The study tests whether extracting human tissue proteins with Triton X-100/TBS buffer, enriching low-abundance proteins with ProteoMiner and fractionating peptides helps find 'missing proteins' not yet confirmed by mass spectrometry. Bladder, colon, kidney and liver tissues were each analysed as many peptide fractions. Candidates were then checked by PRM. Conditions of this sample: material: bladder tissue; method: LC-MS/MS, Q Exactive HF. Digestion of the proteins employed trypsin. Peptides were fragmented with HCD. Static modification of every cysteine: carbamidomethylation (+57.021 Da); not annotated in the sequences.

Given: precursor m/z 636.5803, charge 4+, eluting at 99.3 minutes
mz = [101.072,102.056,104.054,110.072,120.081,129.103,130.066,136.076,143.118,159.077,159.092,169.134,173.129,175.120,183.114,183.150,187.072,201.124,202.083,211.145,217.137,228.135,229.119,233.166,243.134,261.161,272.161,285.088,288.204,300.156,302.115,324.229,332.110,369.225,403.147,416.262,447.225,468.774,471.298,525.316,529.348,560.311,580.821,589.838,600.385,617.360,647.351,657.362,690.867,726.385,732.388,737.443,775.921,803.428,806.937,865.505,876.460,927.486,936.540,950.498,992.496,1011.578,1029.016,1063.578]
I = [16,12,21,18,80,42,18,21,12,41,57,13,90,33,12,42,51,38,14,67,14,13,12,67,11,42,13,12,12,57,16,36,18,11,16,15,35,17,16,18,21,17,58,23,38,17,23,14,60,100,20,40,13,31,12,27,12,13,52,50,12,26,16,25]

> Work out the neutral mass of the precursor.
The calculation (m/z − 1.00728) × 4 returns 2542.292 Da.

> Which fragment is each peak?
- y1 +R, 175.120
- y2 +L, 288.204
- y3 +Q, 416.262
- y4 +L, 529.348
- y5 +A, 600.385
- y6 +H, 737.443
- y6++, 369.225
- y7 +Q, 865.505
- y8 +A, 936.540
- y8++, 468.774
- y9++ +I, 525.316
- y10++ +E, 589.838
- y11++ +D, 647.351
- y12++ +S, 690.867
- y13++ +A, 726.385
- y14++ +V, 775.921
- y16++ +SN, 876.460
- y18++ +MT, 992.496
- b2 +DA, 187.072
- b3 +I, 300.156
- b4 +F, 447.225
- b5 +I, 560.311
- a2, 159.077
- a3, 272.161
- internal-SN, 202.083
- internal-IF-CO, 233.166
- internal-EI, 243.134
- internal-IF, 261.161
- internal-SDE, 332.110
- internal-ASDE, 403.147
- imm(Q), 101.072
- imm(E), 102.056
- imm(M), 104.054
- imm(H), 110.072
- imm(F), 120.081

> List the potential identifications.
DAIFIMTSNVASDEIAQHALQLR
Reliability: 0.99

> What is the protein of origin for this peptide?
Mitochondrial disaggregase (CLPB, Q9H078), residues 488 to 510.

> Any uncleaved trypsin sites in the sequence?
No.

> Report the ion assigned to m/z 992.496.
At m/z 992.496: y18++, corresponding to the last 18 residues (MTSNVASDEIAQHALQLR), charge 2+.